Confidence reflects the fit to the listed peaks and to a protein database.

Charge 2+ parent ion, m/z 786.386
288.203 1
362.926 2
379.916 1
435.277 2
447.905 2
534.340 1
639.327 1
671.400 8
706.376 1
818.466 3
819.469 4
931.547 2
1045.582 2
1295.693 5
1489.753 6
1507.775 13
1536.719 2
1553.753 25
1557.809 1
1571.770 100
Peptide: EM[Oxidation]YSNIFHVFIR
How sure: probable, 90%
Elemental formula: C73H106N18O19S | Matched intensity: 68% | Cleavages seen: 8 of 11 | Protein: Mitochondrial coenzyme A transporter SLC25A42 (Slc25a42, Q8R0Y8) | Neutral mass: 1570.757 Da
Matched peaks: [(288.203, "y2"), (435.277, "y3"), (534.340, "y4"), (671.400, "y5"), (818.466, "y6"), (931.547, "y7"), (1045.582, "y8"), (1295.693, "y10"), (1571.770, "precursor")]

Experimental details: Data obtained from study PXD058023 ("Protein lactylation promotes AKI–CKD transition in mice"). The sample analysed here came from Mus musculus. Experimental condition: material: kidney. Protease for the digest: trypsin. Instrument | timsTOF Pro. Charge deconvolution was applied to those fragments whose charge was readable.